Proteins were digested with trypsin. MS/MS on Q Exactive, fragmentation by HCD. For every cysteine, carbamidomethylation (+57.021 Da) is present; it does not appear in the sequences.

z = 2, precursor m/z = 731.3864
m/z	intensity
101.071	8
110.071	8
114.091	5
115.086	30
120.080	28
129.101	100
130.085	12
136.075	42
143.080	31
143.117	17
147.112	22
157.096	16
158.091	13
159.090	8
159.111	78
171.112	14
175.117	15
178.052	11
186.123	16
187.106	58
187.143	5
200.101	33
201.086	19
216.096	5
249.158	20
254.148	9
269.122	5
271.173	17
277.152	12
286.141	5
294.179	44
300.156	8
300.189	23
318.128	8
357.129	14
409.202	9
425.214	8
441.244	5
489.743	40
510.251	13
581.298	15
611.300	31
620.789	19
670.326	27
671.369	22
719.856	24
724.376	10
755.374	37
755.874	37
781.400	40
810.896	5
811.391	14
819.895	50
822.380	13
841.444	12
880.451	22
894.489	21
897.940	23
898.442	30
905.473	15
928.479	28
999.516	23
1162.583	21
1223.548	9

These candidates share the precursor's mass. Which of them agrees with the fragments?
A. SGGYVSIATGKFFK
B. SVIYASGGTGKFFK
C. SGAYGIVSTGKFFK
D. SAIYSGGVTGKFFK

It's B: SVIYASGGTGKFFK.

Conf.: secure, 99%
Peak annotations: 129.101 [y1-H2O+]; 159.111 [a2+]; 187.106 [b2+]; 294.179 [y2+]; 136.075 [immonium Y]; 928.479 [y9+]; 120.080 [immonium F]; 999.516 [y10+]; 300.189 [b3+]; 147.112 [y1+]; 1162.583 [y11+]; 277.152 [y2-NH3+]; 841.444 [y8+]; 130.085 [y1-NH3+]; 441.244 [y3+]; 216.096 [int(ASG)]